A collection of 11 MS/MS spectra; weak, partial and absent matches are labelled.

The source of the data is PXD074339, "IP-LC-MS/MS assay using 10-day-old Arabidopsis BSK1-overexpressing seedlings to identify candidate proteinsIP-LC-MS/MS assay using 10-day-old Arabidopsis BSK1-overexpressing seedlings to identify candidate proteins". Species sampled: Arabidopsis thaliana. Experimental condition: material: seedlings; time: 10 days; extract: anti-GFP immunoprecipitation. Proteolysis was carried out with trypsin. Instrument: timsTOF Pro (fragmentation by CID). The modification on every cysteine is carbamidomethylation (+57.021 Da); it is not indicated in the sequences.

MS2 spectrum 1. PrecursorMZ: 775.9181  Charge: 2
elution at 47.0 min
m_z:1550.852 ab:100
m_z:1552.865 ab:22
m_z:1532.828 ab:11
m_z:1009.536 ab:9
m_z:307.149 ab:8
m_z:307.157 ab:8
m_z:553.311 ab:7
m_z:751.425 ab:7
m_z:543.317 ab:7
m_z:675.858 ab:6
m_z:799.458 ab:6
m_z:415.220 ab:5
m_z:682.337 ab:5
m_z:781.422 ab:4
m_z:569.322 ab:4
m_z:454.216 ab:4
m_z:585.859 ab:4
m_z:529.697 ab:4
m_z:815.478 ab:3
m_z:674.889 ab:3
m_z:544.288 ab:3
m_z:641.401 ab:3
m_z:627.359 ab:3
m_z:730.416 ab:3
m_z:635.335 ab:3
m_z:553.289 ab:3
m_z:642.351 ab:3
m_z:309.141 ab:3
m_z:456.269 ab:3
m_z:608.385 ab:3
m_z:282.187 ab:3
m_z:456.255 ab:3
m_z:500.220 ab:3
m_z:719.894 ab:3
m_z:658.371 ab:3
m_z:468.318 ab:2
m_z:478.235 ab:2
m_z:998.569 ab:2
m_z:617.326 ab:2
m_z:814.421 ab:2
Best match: LSVDKNLVEVFCK (confidence 0.90)
Calculated monoisotopic mass: 1549.8174 Da; Mass error: +2.7 ppm; Bonds covered: 7 of 12
Annotation:
m_z:1550.852 ab:100 annotation:?
m_z:1552.865 ab:22 annotation:?
m_z:1532.828 ab:11 annotation:?
m_z:1009.536 ab:9 annotation:?
m_z:307.149 ab:8 annotation:y2
m_z:307.157 ab:8 annotation:?
m_z:553.311 ab:7 annotation:?
m_z:751.425 ab:7 annotation:?
m_z:543.317 ab:7 annotation:b5
m_z:675.858 ab:6 annotation:y11 2+
m_z:799.458 ab:6 annotation:?
m_z:415.220 ab:5 annotation:b4
m_z:682.337 ab:5 annotation:y5
m_z:781.422 ab:4 annotation:?
m_z:569.322 ab:4 annotation:?
m_z:454.216 ab:4 annotation:y3
m_z:585.859 ab:4 annotation:?
m_z:529.697 ab:4 annotation:?
m_z:815.478 ab:3 annotation:?
m_z:674.889 ab:3 annotation:?
m_z:544.288 ab:3 annotation:?
m_z:641.401 ab:3 annotation:?
m_z:627.359 ab:3 annotation:?
m_z:730.416 ab:3 annotation:?
m_z:635.335 ab:3 annotation:?
m_z:553.289 ab:3 annotation:y4
m_z:642.351 ab:3 annotation:?
m_z:309.141 ab:3 annotation:?
m_z:456.269 ab:3 annotation:?
m_z:608.385 ab:3 annotation:?
m_z:282.187 ab:3 annotation:b3-H2O
m_z:456.255 ab:3 annotation:?
m_z:500.220 ab:3 annotation:?
m_z:719.894 ab:3 annotation:?
m_z:658.371 ab:3 annotation:?
m_z:468.318 ab:2 annotation:?
m_z:478.235 ab:2 annotation:?
m_z:998.569 ab:2 annotation:b9
m_z:617.326 ab:2 annotation:y10-H2O 2+
m_z:814.421 ab:2 annotation:?

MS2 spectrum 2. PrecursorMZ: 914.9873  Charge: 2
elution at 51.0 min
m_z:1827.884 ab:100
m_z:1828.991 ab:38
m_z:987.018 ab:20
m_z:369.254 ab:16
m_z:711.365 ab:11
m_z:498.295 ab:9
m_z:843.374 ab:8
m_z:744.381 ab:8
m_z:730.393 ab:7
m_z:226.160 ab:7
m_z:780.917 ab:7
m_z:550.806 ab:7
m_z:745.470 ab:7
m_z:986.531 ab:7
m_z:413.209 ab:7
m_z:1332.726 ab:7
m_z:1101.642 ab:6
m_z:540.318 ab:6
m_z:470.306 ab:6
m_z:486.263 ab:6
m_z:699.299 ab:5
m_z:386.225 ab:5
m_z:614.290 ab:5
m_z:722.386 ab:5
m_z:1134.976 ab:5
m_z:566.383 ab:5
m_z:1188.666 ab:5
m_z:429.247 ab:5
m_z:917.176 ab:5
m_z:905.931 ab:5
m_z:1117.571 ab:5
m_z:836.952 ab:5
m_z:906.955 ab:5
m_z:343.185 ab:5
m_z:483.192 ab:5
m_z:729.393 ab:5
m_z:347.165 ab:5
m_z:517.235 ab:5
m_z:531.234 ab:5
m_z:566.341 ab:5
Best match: GVLVESGSPEEFQLLPK (confidence 0.90)
Calculated monoisotopic mass: 1827.9618 Da; Mass error: -1.0 ppm; Bonds covered: 5 of 16
Annotation:
m_z:1827.884 ab:100 annotation:?
m_z:1828.991 ab:38 annotation:precursor
m_z:987.018 ab:20 annotation:?
m_z:369.254 ab:16 annotation:b4
m_z:711.365 ab:11 annotation:b8-H2O
m_z:498.295 ab:9 annotation:b5
m_z:843.374 ab:8 annotation:?
m_z:744.381 ab:8 annotation:?
m_z:730.393 ab:7 annotation:?
m_z:226.160 ab:7 annotation:?
m_z:780.917 ab:7 annotation:?
m_z:550.806 ab:7 annotation:y9 2+
m_z:745.470 ab:7 annotation:y6
m_z:986.531 ab:7 annotation:y8-NH3
m_z:413.209 ab:7 annotation:?
m_z:1332.726 ab:7 annotation:?
m_z:1101.642 ab:6 annotation:?
m_z:540.318 ab:6 annotation:?
m_z:470.306 ab:6 annotation:a5
m_z:486.263 ab:6 annotation:?
m_z:699.299 ab:5 annotation:?
m_z:386.225 ab:5 annotation:?
m_z:614.290 ab:5 annotation:?
m_z:722.386 ab:5 annotation:?
m_z:1134.976 ab:5 annotation:?
m_z:566.383 ab:5 annotation:?
m_z:1188.666 ab:5 annotation:?
m_z:429.247 ab:5 annotation:?
m_z:917.176 ab:5 annotation:?
m_z:905.931 ab:5 annotation:?
m_z:1117.571 ab:5 annotation:?
m_z:836.952 ab:5 annotation:y15 2+
m_z:906.955 ab:5 annotation:?
m_z:343.185 ab:5 annotation:?
m_z:483.192 ab:5 annotation:?
m_z:729.393 ab:5 annotation:b8
m_z:347.165 ab:5 annotation:?
m_z:517.235 ab:5 annotation:?
m_z:531.234 ab:5 annotation:?
m_z:566.341 ab:5 annotation:?

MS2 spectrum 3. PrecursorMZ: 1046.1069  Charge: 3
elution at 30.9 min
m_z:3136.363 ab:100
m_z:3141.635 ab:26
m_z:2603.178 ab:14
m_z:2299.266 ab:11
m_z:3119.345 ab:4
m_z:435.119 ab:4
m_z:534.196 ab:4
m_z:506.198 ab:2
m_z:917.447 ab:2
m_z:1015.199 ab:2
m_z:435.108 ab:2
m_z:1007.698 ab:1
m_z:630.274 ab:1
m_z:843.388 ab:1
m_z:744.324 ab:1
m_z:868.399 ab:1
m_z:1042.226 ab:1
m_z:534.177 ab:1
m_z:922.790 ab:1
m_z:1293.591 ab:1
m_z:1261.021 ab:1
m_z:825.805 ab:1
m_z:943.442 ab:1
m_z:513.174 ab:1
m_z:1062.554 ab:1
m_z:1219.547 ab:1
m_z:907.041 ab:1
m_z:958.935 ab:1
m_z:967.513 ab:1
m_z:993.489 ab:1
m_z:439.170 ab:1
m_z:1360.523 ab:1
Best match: CNCVPPGTYGNYDKCQCYASLTTHGGR (confidence 0.60); else anything else (confidence 0.40)
Annotation:
m_z:3136.363 ab:100 annotation:?
m_z:3141.635 ab:26 annotation:?
m_z:2603.178 ab:14 annotation:y23
m_z:2299.266 ab:11 annotation:?
m_z:3119.345 ab:4 annotation:?
m_z:435.119 ab:4 annotation:?
m_z:534.196 ab:4 annotation:?
m_z:506.198 ab:2 annotation:?
m_z:917.447 ab:2 annotation:?
m_z:1015.199 ab:2 annotation:?
m_z:435.108 ab:2 annotation:b3
m_z:1007.698 ab:1 annotation:?
m_z:630.274 ab:1 annotation:?
m_z:843.388 ab:1 annotation:?
m_z:744.324 ab:1 annotation:?
m_z:868.399 ab:1 annotation:y15-H2O 2+
m_z:1042.226 ab:1 annotation:?
m_z:534.177 ab:1 annotation:b4
m_z:922.790 ab:1 annotation:?
m_z:1293.591 ab:1 annotation:?
m_z:1261.021 ab:1 annotation:?
m_z:825.805 ab:1 annotation:?
m_z:943.442 ab:1 annotation:?
m_z:513.174 ab:1 annotation:?
m_z:1062.554 ab:1 annotation:?
m_z:1219.547 ab:1 annotation:?
m_z:907.041 ab:1 annotation:?
m_z:958.935 ab:1 annotation:y16 2+
m_z:967.513 ab:1 annotation:?
m_z:993.489 ab:1 annotation:?
m_z:439.170 ab:1 annotation:?
m_z:1360.523 ab:1 annotation:?

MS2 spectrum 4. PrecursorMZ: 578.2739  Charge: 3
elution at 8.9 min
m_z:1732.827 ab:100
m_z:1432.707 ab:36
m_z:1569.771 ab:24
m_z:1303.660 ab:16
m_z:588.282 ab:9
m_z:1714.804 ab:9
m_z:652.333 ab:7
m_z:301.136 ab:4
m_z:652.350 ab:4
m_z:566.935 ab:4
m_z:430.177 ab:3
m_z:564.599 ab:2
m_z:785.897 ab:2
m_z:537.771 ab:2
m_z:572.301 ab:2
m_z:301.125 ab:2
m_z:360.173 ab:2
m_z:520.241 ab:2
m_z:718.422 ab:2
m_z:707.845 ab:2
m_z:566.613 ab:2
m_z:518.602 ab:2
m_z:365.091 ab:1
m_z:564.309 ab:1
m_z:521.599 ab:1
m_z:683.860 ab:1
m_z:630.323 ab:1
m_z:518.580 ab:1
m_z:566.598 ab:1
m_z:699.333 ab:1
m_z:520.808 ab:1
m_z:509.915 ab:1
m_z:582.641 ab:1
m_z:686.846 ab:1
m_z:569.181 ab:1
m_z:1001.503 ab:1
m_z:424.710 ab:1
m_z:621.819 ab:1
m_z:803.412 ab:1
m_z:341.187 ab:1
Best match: YHEKTPEQERMER (confidence 0.90)
Calculated monoisotopic mass: 1731.7999 Da; Mass error: +0.0 ppm; Bonds covered: 5 of 12
Annotation:
m_z:1732.827 ab:100 annotation:precursor
m_z:1432.707 ab:36 annotation:y11
m_z:1569.771 ab:24 annotation:y12
m_z:1303.660 ab:16 annotation:y10
m_z:588.282 ab:9 annotation:y9 2+
m_z:1714.804 ab:9 annotation:?
m_z:652.333 ab:7 annotation:y10 2+
m_z:301.136 ab:4 annotation:b2
m_z:652.350 ab:4 annotation:?
m_z:566.935 ab:4 annotation:?
m_z:430.177 ab:3 annotation:b3
m_z:564.599 ab:2 annotation:?
m_z:785.897 ab:2 annotation:?
m_z:537.771 ab:2 annotation:?
m_z:572.301 ab:2 annotation:?
m_z:301.125 ab:2 annotation:?
m_z:360.173 ab:2 annotation:?
m_z:520.241 ab:2 annotation:?
m_z:718.422 ab:2 annotation:?
m_z:707.845 ab:2 annotation:y11-H2O 2+
m_z:566.613 ab:2 annotation:?
m_z:518.602 ab:2 annotation:?
m_z:365.091 ab:1 annotation:?
m_z:564.309 ab:1 annotation:?
m_z:521.599 ab:1 annotation:?
m_z:683.860 ab:1 annotation:?
m_z:630.323 ab:1 annotation:?
m_z:518.580 ab:1 annotation:?
m_z:566.598 ab:1 annotation:?
m_z:699.333 ab:1 annotation:?
m_z:520.808 ab:1 annotation:?
m_z:509.915 ab:1 annotation:?
m_z:582.641 ab:1 annotation:?
m_z:686.846 ab:1 annotation:?
m_z:569.181 ab:1 annotation:?
m_z:1001.503 ab:1 annotation:?
m_z:424.710 ab:1 annotation:y6 2+
m_z:621.819 ab:1 annotation:?
m_z:803.412 ab:1 annotation:?
m_z:341.187 ab:1 annotation:?

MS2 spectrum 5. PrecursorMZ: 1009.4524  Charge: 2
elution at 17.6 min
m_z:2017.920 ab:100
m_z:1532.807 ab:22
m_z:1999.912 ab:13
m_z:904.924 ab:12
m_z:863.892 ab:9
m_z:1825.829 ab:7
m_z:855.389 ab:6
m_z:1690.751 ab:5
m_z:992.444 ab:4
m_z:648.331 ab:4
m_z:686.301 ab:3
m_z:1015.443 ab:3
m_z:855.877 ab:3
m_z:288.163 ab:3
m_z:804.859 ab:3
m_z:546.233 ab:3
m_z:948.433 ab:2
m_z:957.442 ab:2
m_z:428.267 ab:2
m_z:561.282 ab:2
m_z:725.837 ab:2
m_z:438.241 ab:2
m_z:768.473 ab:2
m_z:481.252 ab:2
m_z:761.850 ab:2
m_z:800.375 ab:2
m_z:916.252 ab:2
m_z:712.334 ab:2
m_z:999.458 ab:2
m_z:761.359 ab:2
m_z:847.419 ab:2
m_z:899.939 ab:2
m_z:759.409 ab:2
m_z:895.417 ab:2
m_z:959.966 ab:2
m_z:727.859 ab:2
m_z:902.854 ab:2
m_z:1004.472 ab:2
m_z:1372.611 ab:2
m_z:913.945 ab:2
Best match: QSNESPRSEPEEPASTVSS (confidence 0.60); else anything else (confidence 0.40)
Annotation:
m_z:2017.920 ab:100 annotation:?
m_z:1532.807 ab:22 annotation:?
m_z:1999.912 ab:13 annotation:?
m_z:904.924 ab:12 annotation:?
m_z:863.892 ab:9 annotation:b16 2+
m_z:1825.829 ab:7 annotation:b17
m_z:855.389 ab:6 annotation:?
m_z:1690.751 ab:5 annotation:?
m_z:992.444 ab:4 annotation:?
m_z:648.331 ab:4 annotation:y7
m_z:686.301 ab:3 annotation:?
m_z:1015.443 ab:3 annotation:b9
m_z:855.877 ab:3 annotation:?
m_z:288.163 ab:3 annotation:?
m_z:804.859 ab:3 annotation:?
m_z:546.233 ab:3 annotation:?
m_z:948.433 ab:2 annotation:b18-NH3 2+
m_z:957.442 ab:2 annotation:?
m_z:428.267 ab:2 annotation:?
m_z:561.282 ab:2 annotation:?
m_z:725.837 ab:2 annotation:?
m_z:438.241 ab:2 annotation:?
m_z:768.473 ab:2 annotation:?
m_z:481.252 ab:2 annotation:?
m_z:761.850 ab:2 annotation:?
m_z:800.375 ab:2 annotation:?
m_z:916.252 ab:2 annotation:?
m_z:712.334 ab:2 annotation:?
m_z:999.458 ab:2 annotation:?
m_z:761.359 ab:2 annotation:?
m_z:847.419 ab:2 annotation:?
m_z:899.939 ab:2 annotation:?
m_z:759.409 ab:2 annotation:?
m_z:895.417 ab:2 annotation:?
m_z:959.966 ab:2 annotation:?
m_z:727.859 ab:2 annotation:?
m_z:902.854 ab:2 annotation:?
m_z:1004.472 ab:2 annotation:?
m_z:1372.611 ab:2 annotation:?
m_z:913.945 ab:2 annotation:?

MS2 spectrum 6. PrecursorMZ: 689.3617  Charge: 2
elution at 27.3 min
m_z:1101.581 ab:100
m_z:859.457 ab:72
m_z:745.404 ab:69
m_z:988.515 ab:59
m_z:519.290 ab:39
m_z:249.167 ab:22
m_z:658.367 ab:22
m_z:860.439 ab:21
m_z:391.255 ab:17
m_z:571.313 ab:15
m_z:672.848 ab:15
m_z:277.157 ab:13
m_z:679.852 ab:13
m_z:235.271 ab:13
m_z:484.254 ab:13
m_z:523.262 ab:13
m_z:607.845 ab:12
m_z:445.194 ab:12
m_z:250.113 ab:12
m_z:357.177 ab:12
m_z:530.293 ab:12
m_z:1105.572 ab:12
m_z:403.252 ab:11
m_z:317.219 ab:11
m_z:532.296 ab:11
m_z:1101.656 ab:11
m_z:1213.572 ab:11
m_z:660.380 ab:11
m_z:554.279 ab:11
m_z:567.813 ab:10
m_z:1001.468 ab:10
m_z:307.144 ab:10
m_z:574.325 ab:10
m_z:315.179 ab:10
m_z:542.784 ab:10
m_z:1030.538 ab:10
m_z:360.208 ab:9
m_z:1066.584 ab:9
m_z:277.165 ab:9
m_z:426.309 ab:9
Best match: YILENSQVANAR (confidence 0.90)
Calculated monoisotopic mass: 1376.7048 Da; Mass error: +2.9 ppm; Bonds covered: 6 of 11
Annotation:
m_z:1101.581 ab:100 annotation:y10
m_z:859.457 ab:72 annotation:y8
m_z:745.404 ab:69 annotation:y7
m_z:988.515 ab:59 annotation:?
m_z:519.290 ab:39 annotation:b4
m_z:249.167 ab:22 annotation:a2
m_z:658.367 ab:22 annotation:y6
m_z:860.439 ab:21 annotation:?
m_z:391.255 ab:17 annotation:?
m_z:571.313 ab:15 annotation:?
m_z:672.848 ab:15 annotation:?
m_z:277.157 ab:13 annotation:b2
m_z:679.852 ab:13 annotation:?
m_z:235.271 ab:13 annotation:?
m_z:484.254 ab:13 annotation:?
m_z:523.262 ab:13 annotation:?
m_z:607.845 ab:12 annotation:y11 2+
m_z:445.194 ab:12 annotation:?
m_z:250.113 ab:12 annotation:?
m_z:357.177 ab:12 annotation:?
m_z:530.293 ab:12 annotation:?
m_z:1105.572 ab:12 annotation:?
m_z:403.252 ab:11 annotation:?
m_z:317.219 ab:11 annotation:?
m_z:532.296 ab:11 annotation:?
m_z:1101.656 ab:11 annotation:?
m_z:1213.572 ab:11 annotation:?
m_z:660.380 ab:11 annotation:?
m_z:554.279 ab:11 annotation:?
m_z:567.813 ab:10 annotation:?
m_z:1001.468 ab:10 annotation:?
m_z:307.144 ab:10 annotation:?
m_z:574.325 ab:10 annotation:?
m_z:315.179 ab:10 annotation:?
m_z:542.784 ab:10 annotation:y10-NH3 2+
m_z:1030.538 ab:10 annotation:?
m_z:360.208 ab:9 annotation:y3
m_z:1066.584 ab:9 annotation:?
m_z:277.165 ab:9 annotation:?
m_z:426.309 ab:9 annotation:?

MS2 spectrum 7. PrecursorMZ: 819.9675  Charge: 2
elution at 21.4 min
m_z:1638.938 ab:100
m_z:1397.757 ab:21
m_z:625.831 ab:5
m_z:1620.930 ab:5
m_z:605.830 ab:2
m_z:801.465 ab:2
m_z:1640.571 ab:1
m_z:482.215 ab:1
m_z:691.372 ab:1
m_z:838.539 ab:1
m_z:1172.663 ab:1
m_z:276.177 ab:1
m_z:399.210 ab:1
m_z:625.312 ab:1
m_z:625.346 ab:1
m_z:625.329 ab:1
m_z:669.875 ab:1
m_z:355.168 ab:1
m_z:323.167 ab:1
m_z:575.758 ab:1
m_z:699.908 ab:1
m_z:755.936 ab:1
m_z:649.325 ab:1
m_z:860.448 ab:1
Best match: KLPQEIERPVTNSK (confidence 0.60); else anything else (confidence 0.40)
Annotation:
m_z:1638.938 ab:100 annotation:?
m_z:1397.757 ab:21 annotation:y12
m_z:625.831 ab:5 annotation:?
m_z:1620.930 ab:5 annotation:?
m_z:605.830 ab:2 annotation:?
m_z:801.465 ab:2 annotation:y7
m_z:1640.571 ab:1 annotation:?
m_z:482.215 ab:1 annotation:?
m_z:691.372 ab:1 annotation:?
m_z:838.539 ab:1 annotation:?
m_z:1172.663 ab:1 annotation:b10-H2O
m_z:276.177 ab:1 annotation:?
m_z:399.210 ab:1 annotation:?
m_z:625.312 ab:1 annotation:?
m_z:625.346 ab:1 annotation:?
m_z:625.329 ab:1 annotation:?
m_z:669.875 ab:1 annotation:?
m_z:355.168 ab:1 annotation:?
m_z:323.167 ab:1 annotation:?
m_z:575.758 ab:1 annotation:?
m_z:699.908 ab:1 annotation:?
m_z:755.936 ab:1 annotation:?
m_z:649.325 ab:1 annotation:?
m_z:860.448 ab:1 annotation:?

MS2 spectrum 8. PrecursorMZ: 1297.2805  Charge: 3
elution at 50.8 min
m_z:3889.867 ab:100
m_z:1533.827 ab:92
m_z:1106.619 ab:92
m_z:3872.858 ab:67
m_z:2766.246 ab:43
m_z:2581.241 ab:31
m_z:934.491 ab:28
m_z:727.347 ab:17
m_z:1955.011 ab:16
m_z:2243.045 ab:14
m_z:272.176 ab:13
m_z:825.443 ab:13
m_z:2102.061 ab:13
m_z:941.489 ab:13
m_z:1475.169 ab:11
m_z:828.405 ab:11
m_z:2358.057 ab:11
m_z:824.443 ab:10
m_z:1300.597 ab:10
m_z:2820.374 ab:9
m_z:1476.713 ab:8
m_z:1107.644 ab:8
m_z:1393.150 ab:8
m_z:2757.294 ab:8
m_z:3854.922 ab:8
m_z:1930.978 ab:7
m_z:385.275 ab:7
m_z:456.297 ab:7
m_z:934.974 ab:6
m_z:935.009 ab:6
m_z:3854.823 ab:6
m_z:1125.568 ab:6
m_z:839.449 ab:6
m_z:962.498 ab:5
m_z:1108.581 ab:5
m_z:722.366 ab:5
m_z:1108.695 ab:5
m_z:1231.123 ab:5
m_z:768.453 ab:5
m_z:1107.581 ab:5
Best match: NLQQNETIESGSQSQGSFSGYNPGSSVPLGGYYALPR (confidence 0.90)
Calculated monoisotopic mass: 3888.8191 Da; Mass error: +0.1 ppm; Bonds covered: 14 of 36
Annotation:
m_z:3889.867 ab:100 annotation:precursor
m_z:1533.827 ab:92 annotation:y15
m_z:1106.619 ab:92 annotation:y10
m_z:3872.858 ab:67 annotation:?
m_z:2766.246 ab:43 annotation:b27-H2O
m_z:2581.241 ab:31 annotation:?
m_z:934.491 ab:28 annotation:y18 2+
m_z:727.347 ab:17 annotation:b6
m_z:1955.011 ab:16 annotation:y19
m_z:2243.045 ab:14 annotation:b21
m_z:272.176 ab:13 annotation:y2
m_z:825.443 ab:13 annotation:?
m_z:2102.061 ab:13 annotation:y20
m_z:941.489 ab:13 annotation:b8
m_z:1475.169 ab:11 annotation:?
m_z:828.405 ab:11 annotation:b7
m_z:2358.057 ab:11 annotation:?
m_z:824.443 ab:10 annotation:y16 2+
m_z:1300.597 ab:10 annotation:?
m_z:2820.374 ab:9 annotation:y28
m_z:1476.713 ab:8 annotation:?
m_z:1107.644 ab:8 annotation:?
m_z:1393.150 ab:8 annotation:?
m_z:2757.294 ab:8 annotation:?
m_z:3854.922 ab:8 annotation:?
m_z:1930.978 ab:7 annotation:?
m_z:385.275 ab:7 annotation:?
m_z:456.297 ab:7 annotation:y4
m_z:934.974 ab:6 annotation:?
m_z:935.009 ab:6 annotation:?
m_z:3854.823 ab:6 annotation:?
m_z:1125.568 ab:6 annotation:?
m_z:839.449 ab:6 annotation:y7
m_z:962.498 ab:5 annotation:?
m_z:1108.581 ab:5 annotation:?
m_z:722.366 ab:5 annotation:?
m_z:1108.695 ab:5 annotation:?
m_z:1231.123 ab:5 annotation:y24 2+
m_z:768.453 ab:5 annotation:?
m_z:1107.581 ab:5 annotation:?

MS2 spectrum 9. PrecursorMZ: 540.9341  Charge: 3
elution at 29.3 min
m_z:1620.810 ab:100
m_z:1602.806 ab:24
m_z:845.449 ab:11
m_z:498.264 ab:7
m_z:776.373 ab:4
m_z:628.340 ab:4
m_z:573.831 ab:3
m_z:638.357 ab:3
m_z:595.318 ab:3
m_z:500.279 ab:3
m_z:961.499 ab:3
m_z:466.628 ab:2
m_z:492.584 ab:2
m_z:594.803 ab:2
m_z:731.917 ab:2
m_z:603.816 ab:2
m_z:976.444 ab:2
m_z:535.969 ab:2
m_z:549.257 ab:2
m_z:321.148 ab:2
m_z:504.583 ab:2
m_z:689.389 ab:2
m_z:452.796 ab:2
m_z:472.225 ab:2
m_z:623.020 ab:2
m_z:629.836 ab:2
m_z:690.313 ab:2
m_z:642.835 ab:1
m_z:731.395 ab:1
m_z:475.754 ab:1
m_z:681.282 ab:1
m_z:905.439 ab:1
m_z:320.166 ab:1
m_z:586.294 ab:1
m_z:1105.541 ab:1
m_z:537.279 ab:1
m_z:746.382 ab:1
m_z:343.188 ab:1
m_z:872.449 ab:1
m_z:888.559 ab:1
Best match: EFRDLDAEQWRR (confidence 0.90)
Calculated monoisotopic mass: 1619.7805 Da; Mass error: +0.0 ppm; Bonds covered: 5 of 11
Annotation:
m_z:1620.810 ab:100 annotation:precursor
m_z:1602.806 ab:24 annotation:?
m_z:845.449 ab:11 annotation:y6
m_z:498.264 ab:7 annotation:?
m_z:776.373 ab:4 annotation:b6
m_z:628.340 ab:4 annotation:y4-NH3
m_z:573.831 ab:3 annotation:?
m_z:638.357 ab:3 annotation:?
m_z:595.318 ab:3 annotation:?
m_z:500.279 ab:3 annotation:y3-NH3
m_z:961.499 ab:3 annotation:?
m_z:466.628 ab:2 annotation:?
m_z:492.584 ab:2 annotation:?
m_z:594.803 ab:2 annotation:y9 2+
m_z:731.917 ab:2 annotation:?
m_z:603.816 ab:2 annotation:?
m_z:976.444 ab:2 annotation:b8
m_z:535.969 ab:2 annotation:?
m_z:549.257 ab:2 annotation:?
m_z:321.148 ab:2 annotation:?
m_z:504.583 ab:2 annotation:?
m_z:689.389 ab:2 annotation:?
m_z:452.796 ab:2 annotation:?
m_z:472.225 ab:2 annotation:y7-NH3 2+
m_z:623.020 ab:2 annotation:?
m_z:629.836 ab:2 annotation:?
m_z:690.313 ab:2 annotation:?
m_z:642.835 ab:1 annotation:?
m_z:731.395 ab:1 annotation:?
m_z:475.754 ab:1 annotation:?
m_z:681.282 ab:1 annotation:?
m_z:905.439 ab:1 annotation:?
m_z:320.166 ab:1 annotation:?
m_z:586.294 ab:1 annotation:y9-NH3 2+
m_z:1105.541 ab:1 annotation:?
m_z:537.279 ab:1 annotation:y8 2+
m_z:746.382 ab:1 annotation:y11 2+
m_z:343.188 ab:1 annotation:?
m_z:872.449 ab:1 annotation:?
m_z:888.559 ab:1 annotation:?

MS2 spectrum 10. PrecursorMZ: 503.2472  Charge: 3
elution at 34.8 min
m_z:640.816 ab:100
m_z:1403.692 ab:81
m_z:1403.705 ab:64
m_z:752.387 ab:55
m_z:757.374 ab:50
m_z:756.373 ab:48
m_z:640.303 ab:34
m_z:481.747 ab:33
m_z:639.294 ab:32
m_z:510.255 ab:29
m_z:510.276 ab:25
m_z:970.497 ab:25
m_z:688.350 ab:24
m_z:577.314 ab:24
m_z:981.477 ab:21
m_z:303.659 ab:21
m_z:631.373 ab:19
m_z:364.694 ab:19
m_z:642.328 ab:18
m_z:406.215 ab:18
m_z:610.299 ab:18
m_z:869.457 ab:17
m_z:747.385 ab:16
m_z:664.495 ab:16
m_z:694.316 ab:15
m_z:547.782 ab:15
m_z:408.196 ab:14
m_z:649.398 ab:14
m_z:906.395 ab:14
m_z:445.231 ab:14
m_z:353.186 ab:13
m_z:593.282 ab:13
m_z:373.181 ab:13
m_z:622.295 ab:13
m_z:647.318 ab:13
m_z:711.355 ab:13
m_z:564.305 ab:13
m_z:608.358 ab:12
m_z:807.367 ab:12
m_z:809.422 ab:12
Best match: NLNREELEMGFR (confidence 0.90)
Calculated monoisotopic mass: 1506.7249 Da; Mass error: -3.4 ppm; Bonds covered: 4 of 11
Annotation:
m_z:640.816 ab:100 annotation:y10 2+
m_z:1403.692 ab:81 annotation:?
m_z:1403.705 ab:64 annotation:?
m_z:752.387 ab:55 annotation:y6
m_z:757.374 ab:50 annotation:?
m_z:756.373 ab:48 annotation:b6
m_z:640.303 ab:34 annotation:?
m_z:481.747 ab:33 annotation:?
m_z:639.294 ab:32 annotation:y5
m_z:510.255 ab:29 annotation:y4
m_z:510.276 ab:25 annotation:?
m_z:970.497 ab:25 annotation:?
m_z:688.350 ab:24 annotation:y11-H2O 2+
m_z:577.314 ab:24 annotation:?
m_z:981.477 ab:21 annotation:b8-NH3
m_z:303.659 ab:21 annotation:?
m_z:631.373 ab:19 annotation:?
m_z:364.694 ab:19 annotation:?
m_z:642.328 ab:18 annotation:?
m_z:406.215 ab:18 annotation:?
m_z:610.299 ab:18 annotation:b5-NH3
m_z:869.457 ab:17 annotation:b7
m_z:747.385 ab:16 annotation:?
m_z:664.495 ab:16 annotation:?
m_z:694.316 ab:15 annotation:?
m_z:547.782 ab:15 annotation:?
m_z:408.196 ab:14 annotation:?
m_z:649.398 ab:14 annotation:?
m_z:906.395 ab:14 annotation:?
m_z:445.231 ab:14 annotation:?
m_z:353.186 ab:13 annotation:?
m_z:593.282 ab:13 annotation:?
m_z:373.181 ab:13 annotation:?
m_z:622.295 ab:13 annotation:?
m_z:647.318 ab:13 annotation:?
m_z:711.355 ab:13 annotation:?
m_z:564.305 ab:13 annotation:?
m_z:608.358 ab:12 annotation:?
m_z:807.367 ab:12 annotation:?
m_z:809.422 ab:12 annotation:?

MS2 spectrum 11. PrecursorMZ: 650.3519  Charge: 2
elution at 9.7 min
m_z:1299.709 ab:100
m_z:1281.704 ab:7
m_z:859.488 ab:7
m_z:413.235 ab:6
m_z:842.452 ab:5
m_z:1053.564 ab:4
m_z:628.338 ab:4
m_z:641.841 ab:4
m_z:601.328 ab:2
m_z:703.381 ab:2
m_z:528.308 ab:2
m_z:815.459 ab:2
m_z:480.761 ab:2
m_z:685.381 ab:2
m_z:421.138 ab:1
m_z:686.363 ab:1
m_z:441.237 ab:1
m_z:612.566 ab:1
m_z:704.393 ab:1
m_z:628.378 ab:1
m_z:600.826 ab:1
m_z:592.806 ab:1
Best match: VFGHPASTATRR (confidence 0.90)
Calculated monoisotopic mass: 1298.6844 Da; Mass error: +3.8 ppm; Bonds covered: 3 of 11
Annotation:
m_z:1299.709 ab:100 annotation:?
m_z:1281.704 ab:7 annotation:?
m_z:859.488 ab:7 annotation:y8
m_z:413.235 ab:6 annotation:?
m_z:842.452 ab:5 annotation:y8-NH3
m_z:1053.564 ab:4 annotation:y10
m_z:628.338 ab:4 annotation:?
m_z:641.841 ab:4 annotation:precursor-NH3 2+
m_z:601.328 ab:2 annotation:?
m_z:703.381 ab:2 annotation:?
m_z:528.308 ab:2 annotation:?
m_z:815.459 ab:2 annotation:?
m_z:480.761 ab:2 annotation:?
m_z:685.381 ab:2 annotation:?
m_z:421.138 ab:1 annotation:?
m_z:686.363 ab:1 annotation:?
m_z:441.237 ab:1 annotation:?
m_z:612.566 ab:1 annotation:?
m_z:704.393 ab:1 annotation:?
m_z:628.378 ab:1 annotation:?
m_z:600.826 ab:1 annotation:y11 2+
m_z:592.806 ab:1 annotation:?